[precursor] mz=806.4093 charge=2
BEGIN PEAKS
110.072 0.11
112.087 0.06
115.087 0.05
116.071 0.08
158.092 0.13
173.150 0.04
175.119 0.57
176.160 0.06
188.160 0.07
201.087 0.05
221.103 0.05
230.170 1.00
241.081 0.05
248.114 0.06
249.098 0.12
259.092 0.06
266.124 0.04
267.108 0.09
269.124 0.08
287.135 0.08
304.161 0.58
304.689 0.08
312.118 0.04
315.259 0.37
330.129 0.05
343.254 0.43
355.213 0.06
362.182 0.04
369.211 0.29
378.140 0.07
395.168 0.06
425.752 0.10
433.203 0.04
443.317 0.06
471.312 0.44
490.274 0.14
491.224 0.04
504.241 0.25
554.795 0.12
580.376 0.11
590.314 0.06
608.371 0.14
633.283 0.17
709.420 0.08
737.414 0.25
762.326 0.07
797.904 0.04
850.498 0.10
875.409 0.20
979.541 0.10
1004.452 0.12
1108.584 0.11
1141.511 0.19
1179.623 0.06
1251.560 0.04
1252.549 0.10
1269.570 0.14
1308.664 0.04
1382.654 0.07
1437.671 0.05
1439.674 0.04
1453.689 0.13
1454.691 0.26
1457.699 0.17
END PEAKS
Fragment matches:
ion	m/z
y1	175.119
y2	304.161
y3	433.203
y4	504.241
y5	633.283
y6	762.326
y7	875.409
y8	1004.452
y9	1141.511
y10	1269.570
b1	343.254
b2	471.312
b3	608.371
b4	737.414
b5	850.498
b5^2	425.752
b6	979.541
b6^2	490.274
b7	1108.584
b7^2	554.795
b8	1179.623
b8^2	590.314
b9	1308.664
y1-NH3	158.092
y2-NH3	287.135
y10-H2O	1251.560
y10-NH3	1252.549
a1	315.259
a2	443.317
a3	580.376
a4	709.420
prec-NH3^2	797.904
internal EA	201.087
internal EE-H2O	241.081
internal HE-H2O	249.098
internal EE	259.092
internal QH	266.124
internal HE	267.108
internal EEA-H2O	312.118
internal EEA	330.129
internal QHE	395.168
Imm-H	110.072
Imm-R-NH3	112.087
intact tag	230.170
Best match: (+229.16)-LQHELEEAEER - toss-up, 50%; (+229.16)-IQHELEEAEER - toss-up, 50%
Observed mass: 1610.804 Da

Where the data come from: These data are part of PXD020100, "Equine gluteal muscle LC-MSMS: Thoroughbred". The origin of the sample is Equus caballus. Conditions of this sample: strain: Thoroughbred; material: gluteus medius muscle; mixed groups: 5 RER-susceptible and 5 control horses in one TMT11 multiplex. Proteins were proteolysed with trypsin. MS used: Q Exactive HF.